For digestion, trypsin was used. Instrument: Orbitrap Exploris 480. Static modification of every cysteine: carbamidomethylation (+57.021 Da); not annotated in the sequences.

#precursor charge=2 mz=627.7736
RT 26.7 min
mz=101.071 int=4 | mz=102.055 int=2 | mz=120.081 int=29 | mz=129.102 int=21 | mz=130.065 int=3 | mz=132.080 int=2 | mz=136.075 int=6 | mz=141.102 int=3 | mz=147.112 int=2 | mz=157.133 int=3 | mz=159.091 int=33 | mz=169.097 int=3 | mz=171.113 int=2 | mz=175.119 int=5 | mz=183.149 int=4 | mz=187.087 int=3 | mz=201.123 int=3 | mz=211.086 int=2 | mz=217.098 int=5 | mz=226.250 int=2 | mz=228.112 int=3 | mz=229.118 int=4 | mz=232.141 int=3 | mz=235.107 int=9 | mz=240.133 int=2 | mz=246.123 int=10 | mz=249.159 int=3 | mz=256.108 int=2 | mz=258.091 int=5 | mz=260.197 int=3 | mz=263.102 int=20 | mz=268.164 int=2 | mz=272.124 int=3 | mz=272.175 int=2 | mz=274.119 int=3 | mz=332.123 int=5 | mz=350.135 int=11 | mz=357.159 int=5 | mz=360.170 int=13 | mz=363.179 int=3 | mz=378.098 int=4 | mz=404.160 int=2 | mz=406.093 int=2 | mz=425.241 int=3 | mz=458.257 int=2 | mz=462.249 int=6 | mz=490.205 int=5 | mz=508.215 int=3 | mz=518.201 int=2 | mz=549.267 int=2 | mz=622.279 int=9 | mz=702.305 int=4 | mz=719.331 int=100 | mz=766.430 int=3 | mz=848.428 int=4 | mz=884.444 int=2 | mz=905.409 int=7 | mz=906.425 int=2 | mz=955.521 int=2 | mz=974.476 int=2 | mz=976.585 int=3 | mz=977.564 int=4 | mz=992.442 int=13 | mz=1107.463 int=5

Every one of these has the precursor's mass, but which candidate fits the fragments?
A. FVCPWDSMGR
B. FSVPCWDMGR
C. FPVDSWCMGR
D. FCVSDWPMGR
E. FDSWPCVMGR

Option E. The b and y ions that match come to 4 for A, 5 for B, 4 for C, 4 for D and 12 for E.

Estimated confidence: 0.99
Peak identities: 175.119 -> y1+, 232.141 -> y2+, 363.179 -> y3+, 462.249 -> y4+, 622.279 -> y5+, 719.331 -> y6+, 360.170 -> y6++, 905.409 -> y7+, 992.442 -> y8+, 1107.463 -> y9+, 263.102 -> b2+, 350.135 -> b3+, 702.305 -> y6-NH3+, 332.123 -> b3-H2O+, 518.201 -> b4-H2O+, 235.107 -> a2+, 246.123 -> SW-CO internal, 256.108 -> SW-H2O internal, 258.091 -> PC internal, 274.119 -> SW internal, 357.159 -> PCV internal, 120.081 -> immonium F, 159.091 -> immonium W